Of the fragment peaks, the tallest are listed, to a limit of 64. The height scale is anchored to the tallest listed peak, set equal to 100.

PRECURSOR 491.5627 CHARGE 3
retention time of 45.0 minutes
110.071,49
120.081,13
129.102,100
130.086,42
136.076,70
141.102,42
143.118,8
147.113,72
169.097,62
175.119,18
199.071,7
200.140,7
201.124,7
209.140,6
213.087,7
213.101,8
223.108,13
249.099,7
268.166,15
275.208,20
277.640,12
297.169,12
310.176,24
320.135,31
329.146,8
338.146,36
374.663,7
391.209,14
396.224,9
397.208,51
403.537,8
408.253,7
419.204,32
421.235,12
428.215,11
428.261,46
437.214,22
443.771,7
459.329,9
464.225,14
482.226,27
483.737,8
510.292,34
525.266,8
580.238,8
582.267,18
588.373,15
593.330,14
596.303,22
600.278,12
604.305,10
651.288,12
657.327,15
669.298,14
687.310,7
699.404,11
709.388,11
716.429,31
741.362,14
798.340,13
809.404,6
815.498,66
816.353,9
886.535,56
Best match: EAHVYSEM(+15.99)ISYK
Match confidence: 99%
Mods: oxidation on M8; Monoisotopic mass: 1471.6653 Da; Explained intensity: 47%; Bond coverage: 9 of 11; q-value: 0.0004; Neutral mass: 1471.666 Da; Order taken from the database: E1-H3
Fragment ions: 147.113 = y1, 310.176 = y2, 397.208 = y3, 510.292 = y4, 657.327 = y5, 338.146 = b3, 437.214 = b4, 600.278 = b5, 687.310 = b6, 816.353 = b7, 129.102 = y1-H2O, 130.086 = y1-NH3, 593.330 = y5-CH4SO, 809.404 = y7-CH4SO, 320.135 = b3-H2O, 419.204 = b4-H2O, 669.298 = b6-H2O, 798.340 = b7-H2O, 110.071 = imm H, 136.076 = imm Y

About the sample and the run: Peptides were produced with trypsin as the protease. How were the spectra acquired? On Orbitrap Exploris 480, using HCD.